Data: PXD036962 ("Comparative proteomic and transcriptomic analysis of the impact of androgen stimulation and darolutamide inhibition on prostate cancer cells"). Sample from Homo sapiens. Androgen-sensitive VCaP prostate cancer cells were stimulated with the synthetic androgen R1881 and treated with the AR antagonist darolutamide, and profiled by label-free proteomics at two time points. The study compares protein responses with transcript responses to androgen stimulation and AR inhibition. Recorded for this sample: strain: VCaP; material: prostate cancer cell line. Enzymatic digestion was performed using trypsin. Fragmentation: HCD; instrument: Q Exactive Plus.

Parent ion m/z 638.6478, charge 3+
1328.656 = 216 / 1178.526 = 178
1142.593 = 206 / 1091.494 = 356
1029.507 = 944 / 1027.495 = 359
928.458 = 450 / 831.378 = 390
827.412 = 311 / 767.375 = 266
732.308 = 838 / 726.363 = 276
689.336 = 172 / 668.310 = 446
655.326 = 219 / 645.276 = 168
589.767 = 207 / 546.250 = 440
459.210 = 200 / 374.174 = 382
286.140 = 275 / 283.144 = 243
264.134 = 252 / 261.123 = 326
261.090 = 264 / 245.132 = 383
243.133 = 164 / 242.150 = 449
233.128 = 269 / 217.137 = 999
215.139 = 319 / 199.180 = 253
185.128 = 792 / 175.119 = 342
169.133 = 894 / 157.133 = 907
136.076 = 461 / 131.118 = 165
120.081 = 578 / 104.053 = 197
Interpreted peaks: 175.119 y1, 459.210 y3, 645.276 y5, 732.308 y6, 831.378 y7, 1091.494 y9, 546.250 y9++, 1178.526 y10, 589.767 y10++, 185.128 b2, 668.310 y6-CH4SO, 767.375 y7-CH4SO, 1027.495 y9-CH4SO, 157.133 a2, 104.053 imm(M), 120.081 imm(F), 136.076 imm(Y)
Match: ALIQYFSPYVSADM[Oxidation]HR - 99%
Modified residues: oxidation on M14; Elemental formula: C87H128N22O25S; Calculated monoisotopic mass: 1912.9142 Da; Error: +3.9 ppm; Explained intensity: 46%; Backbone bonds with an ion: 8 of 15; Source protein: COP9 signalosome complex subunit 1 (GPS1, Q13098); Protein positions: 373-388; Taxon: Homo sapiens; Precursor neutral mass: 1912.922 Da
Probable second peptide in the scan: IMEIVDAITTTAQSHQR (3+), giving 245.132 b2, 374.174 b3, 655.326 y5, 726.363 y6, 827.412 y7, 928.458 y8, 1029.507 y9, 1142.593 y10, 1328.656 y12